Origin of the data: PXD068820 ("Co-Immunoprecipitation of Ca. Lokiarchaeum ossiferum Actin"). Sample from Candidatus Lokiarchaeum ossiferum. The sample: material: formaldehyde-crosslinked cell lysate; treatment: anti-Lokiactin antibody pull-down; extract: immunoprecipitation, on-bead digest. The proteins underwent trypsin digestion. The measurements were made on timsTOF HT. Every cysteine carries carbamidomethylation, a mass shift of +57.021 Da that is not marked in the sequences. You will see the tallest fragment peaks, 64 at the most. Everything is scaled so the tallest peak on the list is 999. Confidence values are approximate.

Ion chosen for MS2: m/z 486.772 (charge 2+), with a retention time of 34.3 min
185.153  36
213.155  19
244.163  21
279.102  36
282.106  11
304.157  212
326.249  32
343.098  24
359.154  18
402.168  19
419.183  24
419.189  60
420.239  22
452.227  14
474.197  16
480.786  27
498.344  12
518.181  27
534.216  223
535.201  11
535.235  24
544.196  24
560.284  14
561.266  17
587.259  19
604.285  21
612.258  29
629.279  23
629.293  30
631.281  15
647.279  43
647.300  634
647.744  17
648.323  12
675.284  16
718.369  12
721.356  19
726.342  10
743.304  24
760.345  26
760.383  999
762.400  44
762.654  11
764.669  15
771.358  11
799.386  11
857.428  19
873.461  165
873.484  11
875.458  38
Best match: VLIIDDER
Chance of being right: 0.99
Other possibilities: none found
Elemental formula: C42H73N11O15; Calculated mass: 971.5288 Da; Intensity explained: 66%; Cleavages seen: 5 of 7; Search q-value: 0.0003; From protein: Regulator of RpoS (NEF87_003763, A0ABY6HVV7); Residues: 26-33; Taxon: Candidatus Lokiarchaeum; Order not fixed by the main ion series: D6-R8
Interpreted peaks: 419.189 [y3]; 534.216 [y4]; 647.300 [y5]; 760.383 [y6]; 873.461 [y7]; 629.293 [y5-H2O]